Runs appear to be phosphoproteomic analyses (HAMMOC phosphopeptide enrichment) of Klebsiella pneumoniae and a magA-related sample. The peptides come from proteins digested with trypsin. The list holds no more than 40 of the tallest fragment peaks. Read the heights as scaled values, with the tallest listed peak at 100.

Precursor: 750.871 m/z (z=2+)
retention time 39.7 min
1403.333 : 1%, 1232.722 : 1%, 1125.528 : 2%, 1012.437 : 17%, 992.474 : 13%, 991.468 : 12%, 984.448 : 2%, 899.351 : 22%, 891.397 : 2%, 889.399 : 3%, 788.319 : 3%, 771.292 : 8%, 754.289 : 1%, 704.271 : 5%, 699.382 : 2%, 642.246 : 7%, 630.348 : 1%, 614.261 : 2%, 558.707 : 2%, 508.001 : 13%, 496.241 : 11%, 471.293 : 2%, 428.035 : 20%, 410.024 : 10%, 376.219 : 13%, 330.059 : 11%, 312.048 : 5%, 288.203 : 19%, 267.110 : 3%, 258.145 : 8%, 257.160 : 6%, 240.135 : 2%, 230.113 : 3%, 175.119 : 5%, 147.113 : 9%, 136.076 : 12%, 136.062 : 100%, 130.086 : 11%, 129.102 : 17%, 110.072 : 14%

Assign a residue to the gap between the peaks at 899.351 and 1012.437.
The separation is 113.086, consistent with leucine or isoleucine (L/I) at residue mass 113.084.

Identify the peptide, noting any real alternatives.
[Gln->pyro-Glu]-QTYEHEQLITQK
Posterior probability: 0.99

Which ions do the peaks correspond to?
{"110.072": "Imm-H", "129.102": "y1-H2O", "130.086": "y1-NH3", "136.076": "Imm-Y", "147.113": "y1", "257.160": "y2-H2O", "258.145": "y2-NH3", "376.219": "y3", "471.293": "y4-H2O", "614.261": "a5", "642.246": "b5", "771.292": "b6", "899.351": "b7", "984.448": "a8", "1012.437": "b8", "1125.528": "b9"}

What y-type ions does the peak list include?
y1 and y3.

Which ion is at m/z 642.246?
m/z 642.246 corresponds to b5, i.e. the first 5 residues (QTYEH), charge 1+.